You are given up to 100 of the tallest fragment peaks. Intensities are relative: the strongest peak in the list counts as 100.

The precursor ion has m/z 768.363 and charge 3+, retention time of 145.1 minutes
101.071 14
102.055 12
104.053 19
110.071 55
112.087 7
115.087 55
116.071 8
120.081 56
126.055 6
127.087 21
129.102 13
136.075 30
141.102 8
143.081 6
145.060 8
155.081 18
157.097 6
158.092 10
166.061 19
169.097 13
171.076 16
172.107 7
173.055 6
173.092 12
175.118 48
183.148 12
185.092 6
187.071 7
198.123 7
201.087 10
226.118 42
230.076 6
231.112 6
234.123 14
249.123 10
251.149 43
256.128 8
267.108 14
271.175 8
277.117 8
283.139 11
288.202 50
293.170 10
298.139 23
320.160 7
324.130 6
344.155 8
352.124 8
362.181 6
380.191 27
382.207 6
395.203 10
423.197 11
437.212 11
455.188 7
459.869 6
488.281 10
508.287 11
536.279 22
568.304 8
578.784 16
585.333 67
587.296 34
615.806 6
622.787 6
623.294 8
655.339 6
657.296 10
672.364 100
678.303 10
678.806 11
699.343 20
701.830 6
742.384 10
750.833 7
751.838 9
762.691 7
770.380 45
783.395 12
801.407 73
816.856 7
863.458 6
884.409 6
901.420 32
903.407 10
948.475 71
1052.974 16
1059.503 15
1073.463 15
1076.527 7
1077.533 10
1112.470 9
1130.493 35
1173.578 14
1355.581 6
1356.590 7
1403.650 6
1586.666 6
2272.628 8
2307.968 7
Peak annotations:
672.364  y6
801.407  y7
948.475  y8
585.333  y5
120.081  immonium F
110.071  immonium H
288.202  y2
175.118  y1
770.380  b7
251.149  b2
226.118  internal PQ
1130.493  b11
587.296  y10^2
901.420  b8
136.075  immonium Y
380.191  b3
298.139  internal PAE
536.279  b5
127.087  internal GP-CO
699.343  b6
104.053  immonium M
155.081  internal GP
578.784  y10-NH3^2
1059.503  y9-NH3
1073.463  b10
101.071  immonium Q
1173.578  y10
267.108  internal HE
129.102  internal GV-CO
169.097  internal PA
783.395  y7-H2O
102.055  immonium E
173.092  internal AE-CO
283.139  internal GPQ
508.287  a5
437.212  b4
423.197  internal HEGV
678.806  b13^2 isotope
249.123  internal FE-CO
678.303  b13^2
488.281  y4
201.087  internal AE
293.170  y5^2
158.092  y1-NH3
742.384  a7
1077.533  y9 isotope
1112.470  b11-H2O
751.838  b14^2
271.175  y2-NH3
145.060  internal N(+0.98)G-CO
568.304  y5-NH3
141.102  internal PA-CO
277.117  internal FE
256.128  internal SPA
1076.527  y9
762.691  precursor-NH3^3
198.123  internal PQ-CO
187.071  internal EG
112.087  immonium R-NH3
320.160  internal GVY
185.092  internal SP
157.097  internal GV
701.830  y13^2
230.076  internal N(+0.98)GG
362.181  b3-H2O
615.806  y11^2
324.130  internal HEG
655.339  y6-NH3
173.055  internal N(+0.98)G
Putative peptide: IHEGVYAMN(+0.98)GGPQFESPAELR
Posterior probability: 0.95
Other candidates: -
Mods: deamidation on N9
Elemental formula: C101H151N27O33S
Theoretical neutral mass: 2302.0688 Da
Protein: Purine nucleoside phosphorylase (bma-pnp-1, A0A0H5RZ85)
Protein's organism: Brugia malayi
Neutral mass: 2302.067 Da
Order not shown by the fragments: I1-H2, N9-G10, A18-E19

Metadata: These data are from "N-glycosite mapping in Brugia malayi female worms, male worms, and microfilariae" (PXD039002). Species: Brugia malayi. Experimental condition: material: whole worms; time: adult male; treatment: PNGase F deglycosylation in 18O water; extract: total tryptic peptides (no enrichment). Enzyme: trypsin. MS instrument: Q Exactive.